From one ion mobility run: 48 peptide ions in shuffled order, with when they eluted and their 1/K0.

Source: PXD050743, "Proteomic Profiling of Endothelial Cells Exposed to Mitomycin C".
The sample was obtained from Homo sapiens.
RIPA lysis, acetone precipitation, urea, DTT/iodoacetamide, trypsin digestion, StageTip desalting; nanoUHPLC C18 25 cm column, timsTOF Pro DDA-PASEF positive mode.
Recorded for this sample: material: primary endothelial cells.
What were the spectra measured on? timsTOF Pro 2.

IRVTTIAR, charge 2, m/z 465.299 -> 1/K0 0.843, RT 13.0 min
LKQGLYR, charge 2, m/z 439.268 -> 1/K0 0.824, RT 8.7 min
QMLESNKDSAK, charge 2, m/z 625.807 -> 1/K0 0.953, RT 6.7 min
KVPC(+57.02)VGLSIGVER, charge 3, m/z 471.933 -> 1/K0 0.768, RT 31.2 min
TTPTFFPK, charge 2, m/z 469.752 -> 1/K0 0.794, RT 28.4 min
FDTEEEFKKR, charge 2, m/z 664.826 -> 1/K0 0.970, RT 11.4 min
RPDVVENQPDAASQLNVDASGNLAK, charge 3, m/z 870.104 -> 1/K0 0.977, RT 27.0 min
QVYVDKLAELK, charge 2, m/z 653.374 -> 1/K0 0.973, RT 28.0 min
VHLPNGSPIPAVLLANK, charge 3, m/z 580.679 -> 1/K0 0.918, RT 48.1 min
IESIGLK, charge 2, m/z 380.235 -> 1/K0 0.738, RT 18.9 min
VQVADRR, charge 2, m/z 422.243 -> 1/K0 0.793, RT 5.9 min
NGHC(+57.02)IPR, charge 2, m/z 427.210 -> 1/K0 0.820, RT 6.2 min
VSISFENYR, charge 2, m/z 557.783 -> 1/K0 0.890, RT 29.1 min
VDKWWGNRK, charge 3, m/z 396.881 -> 1/K0 0.709, RT 11.5 min
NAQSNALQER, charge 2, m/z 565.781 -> 1/K0 0.893, RT 7.9 min
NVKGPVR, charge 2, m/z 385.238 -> 1/K0 0.776, RT 5.8 min
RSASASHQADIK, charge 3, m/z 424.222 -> 1/K0 0.773, RT 5.4 min
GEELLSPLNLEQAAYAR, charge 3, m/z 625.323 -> 1/K0 0.904, RT 52.7 min
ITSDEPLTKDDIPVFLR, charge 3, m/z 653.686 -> 1/K0 0.856, RT 48.5 min
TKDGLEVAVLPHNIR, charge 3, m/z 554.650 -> 1/K0 0.889, RT 29.8 min
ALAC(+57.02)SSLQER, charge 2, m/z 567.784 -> 1/K0 0.917, RT 12.7 min
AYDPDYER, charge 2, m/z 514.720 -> 1/K0 0.867, RT 9.8 min
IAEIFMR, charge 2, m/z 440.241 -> 1/K0 0.778, RT 31.4 min
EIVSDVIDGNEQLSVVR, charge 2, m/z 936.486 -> 1/K0 1.115, RT 43.5 min
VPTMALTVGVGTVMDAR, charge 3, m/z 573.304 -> 1/K0 0.908, RT 52.0 min
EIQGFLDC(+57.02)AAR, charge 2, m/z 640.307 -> 1/K0 0.940, RT 31.1 min
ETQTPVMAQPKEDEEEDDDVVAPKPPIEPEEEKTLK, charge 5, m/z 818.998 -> 1/K0 1.035, RT 31.1 min
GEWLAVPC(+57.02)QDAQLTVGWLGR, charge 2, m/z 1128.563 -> 1/K0 1.256, RT 59.4 min
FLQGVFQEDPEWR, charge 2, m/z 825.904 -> 1/K0 1.074, RT 48.0 min
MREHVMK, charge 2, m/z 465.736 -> 1/K0 0.804, RT 5.7 min
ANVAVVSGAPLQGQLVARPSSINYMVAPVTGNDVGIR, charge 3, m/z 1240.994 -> 1/K0 1.261, RT 54.0 min
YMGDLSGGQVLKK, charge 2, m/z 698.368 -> 1/K0 1.059, RT 20.6 min
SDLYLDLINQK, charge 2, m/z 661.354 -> 1/K0 0.981, RT 44.6 min
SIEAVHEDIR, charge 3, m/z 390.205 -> 1/K0 0.767, RT 13.8 min
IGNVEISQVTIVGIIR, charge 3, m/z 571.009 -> 1/K0 0.848, RT 56.1 min
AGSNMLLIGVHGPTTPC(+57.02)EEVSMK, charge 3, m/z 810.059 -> 1/K0 0.941, RT 42.0 min
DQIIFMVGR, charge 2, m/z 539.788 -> 1/K0 0.869, RT 42.7 min
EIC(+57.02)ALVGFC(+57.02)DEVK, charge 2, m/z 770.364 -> 1/K0 1.044, RT 43.5 min
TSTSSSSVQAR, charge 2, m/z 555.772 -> 1/K0 0.864, RT 5.8 min
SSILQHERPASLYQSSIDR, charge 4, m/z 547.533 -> 1/K0 0.853, RT 23.8 min
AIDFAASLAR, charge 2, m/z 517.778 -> 1/K0 0.864, RT 35.5 min
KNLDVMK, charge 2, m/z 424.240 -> 1/K0 0.784, RT 9.5 min
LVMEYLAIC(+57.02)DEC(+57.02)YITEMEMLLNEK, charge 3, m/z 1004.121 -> 1/K0 1.139, RT 63.6 min
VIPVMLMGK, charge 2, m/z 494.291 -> 1/K0 0.839, RT 42.1 min
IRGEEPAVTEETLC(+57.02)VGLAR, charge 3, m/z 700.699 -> 1/K0 1.011, RT 34.9 min
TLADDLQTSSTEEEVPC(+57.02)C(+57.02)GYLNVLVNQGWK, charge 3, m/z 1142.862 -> 1/K0 1.151, RT 57.8 min
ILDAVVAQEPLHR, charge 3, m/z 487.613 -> 1/K0 0.837, RT 29.9 min
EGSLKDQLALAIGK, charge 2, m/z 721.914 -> 1/K0 1.022, RT 36.0 min